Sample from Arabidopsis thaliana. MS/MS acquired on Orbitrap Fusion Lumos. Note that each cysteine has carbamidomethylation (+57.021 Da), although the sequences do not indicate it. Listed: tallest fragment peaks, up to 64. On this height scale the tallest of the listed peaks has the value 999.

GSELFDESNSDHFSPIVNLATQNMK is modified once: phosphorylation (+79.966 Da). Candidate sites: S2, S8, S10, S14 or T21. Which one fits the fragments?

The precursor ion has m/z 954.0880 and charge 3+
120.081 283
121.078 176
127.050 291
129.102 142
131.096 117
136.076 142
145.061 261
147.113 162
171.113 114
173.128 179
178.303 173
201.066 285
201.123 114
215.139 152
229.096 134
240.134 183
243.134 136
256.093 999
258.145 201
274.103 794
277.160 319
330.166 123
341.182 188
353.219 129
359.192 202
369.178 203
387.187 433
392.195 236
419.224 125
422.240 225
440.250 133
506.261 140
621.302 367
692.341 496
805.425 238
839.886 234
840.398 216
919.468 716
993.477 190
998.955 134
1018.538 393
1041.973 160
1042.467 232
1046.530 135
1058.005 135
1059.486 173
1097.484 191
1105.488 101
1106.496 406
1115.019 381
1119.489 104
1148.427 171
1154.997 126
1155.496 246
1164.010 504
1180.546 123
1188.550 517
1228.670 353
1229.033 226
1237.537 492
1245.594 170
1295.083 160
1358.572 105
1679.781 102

S14 is the modified position, so the peptide reads GSELFDESNSDHFS(+79.97)PIVNLATQNMK. Ion(s) y14^2 at 840.398 and y14 at 1679.781: match for S14, no match for S10. S14 accounts for y14^2 at 840.398 and y14 at 1679.781, which S8 cannot do. What is seen for y6 at 692.341, y8 at 919.468 and y9 at 1018.538 fits S14 and does not fit T21.

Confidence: 0.95
Fragment ions: 120.081: F immonium | 127.050: b2-H2O | 129.102: y1-H2O | 145.061: b2 | 147.113: y1 | 215.139: int(EL-CO) | 243.134: int(EL) | 256.093: b3-H2O | 274.103: b3 | 330.166: int(SEL) | 359.192: a4 | 369.178: b4-H2O | 387.187: b4 | 392.195: y3 | 621.302: y5 | 692.341: y6 | 805.425: y7 | 840.398: y14^2 | 919.468: y8 | 1018.538: y9 | 1041.973: y18^2 | 1042.467: y18^2 M+1 | 1097.484: y19-H2O^2 | 1106.496: y19^2 | 1115.019: y20-H3PO4^2 | 1154.997: y20-H2O^2 | 1155.496: y20-NH3^2 | 1164.010: y20^2 | 1188.550: y21-H3PO4^2 | 1228.670: y11 | 1229.033: y21-NH3^2 | 1237.537: y21^2 | 1679.781: y14